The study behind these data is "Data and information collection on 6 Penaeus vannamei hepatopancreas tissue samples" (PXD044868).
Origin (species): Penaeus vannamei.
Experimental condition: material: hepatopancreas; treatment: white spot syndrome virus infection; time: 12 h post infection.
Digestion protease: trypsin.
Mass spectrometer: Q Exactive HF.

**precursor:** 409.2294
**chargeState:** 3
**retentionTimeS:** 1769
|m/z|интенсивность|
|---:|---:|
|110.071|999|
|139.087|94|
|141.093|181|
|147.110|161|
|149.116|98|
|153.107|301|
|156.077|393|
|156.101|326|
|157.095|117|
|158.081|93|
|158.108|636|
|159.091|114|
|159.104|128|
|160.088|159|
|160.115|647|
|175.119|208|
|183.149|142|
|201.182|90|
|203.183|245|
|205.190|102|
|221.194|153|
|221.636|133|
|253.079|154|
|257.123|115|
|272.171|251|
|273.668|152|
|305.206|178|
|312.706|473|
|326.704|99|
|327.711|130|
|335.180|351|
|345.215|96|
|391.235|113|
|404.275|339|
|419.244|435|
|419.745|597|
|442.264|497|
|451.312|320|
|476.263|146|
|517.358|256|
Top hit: [iTRAQ8plex]-VLHLSDTH (very likely)
Mods: an iTRAQ 8-plex tag on the N-terminus | Formula: C47[13C]7H88N15[15N]O16 | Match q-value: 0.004 | Measured neutral mass: 1224.666 Da | Specificity: one end was not made by the enzyme | Order not shown by the fragments: L4-D6
Peaks accounted for: y1 156.08, y2 257.12, b1 404.28, b2 517.36, b3 2+ 327.71, immonium H 110.07, tag ion 305.21